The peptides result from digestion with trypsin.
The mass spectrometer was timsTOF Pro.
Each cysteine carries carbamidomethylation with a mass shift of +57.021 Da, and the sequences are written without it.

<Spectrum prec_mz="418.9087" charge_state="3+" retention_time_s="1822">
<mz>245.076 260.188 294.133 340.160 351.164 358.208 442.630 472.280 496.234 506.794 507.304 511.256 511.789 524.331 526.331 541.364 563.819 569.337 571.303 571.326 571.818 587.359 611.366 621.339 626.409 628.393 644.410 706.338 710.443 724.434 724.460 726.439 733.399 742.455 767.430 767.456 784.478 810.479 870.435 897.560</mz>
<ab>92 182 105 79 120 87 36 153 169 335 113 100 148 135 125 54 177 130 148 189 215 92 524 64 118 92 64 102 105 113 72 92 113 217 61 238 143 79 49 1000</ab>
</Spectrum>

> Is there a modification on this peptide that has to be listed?
No modification to report.

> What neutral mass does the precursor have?
Applying (m/z − 1.00728) × 3 yields 1253.704 Da.

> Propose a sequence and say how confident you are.
LEDLGVSLRPR - 99%

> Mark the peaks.
internal ED = 245.076, y9++ = 506.794, y4-NH3 = 524.331, y4 = 541.364, y10++ = 571.326, y5-NH3 = 611.366, y5 = 628.393, y6-NH3 = 710.443, y7-NH3 = 767.456, y7 = 784.478, y8 = 897.560

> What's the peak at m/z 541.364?
m/z: 541.364 | Ion: y4 | Description: the last 4 residues (LRPR), charge 1+

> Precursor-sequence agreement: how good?
Error -3.9 ppm vs. calculated m/z 418.9103.

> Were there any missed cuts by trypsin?
None were missed.

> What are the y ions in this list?
y4, y5, y7, y8, y9 and y10.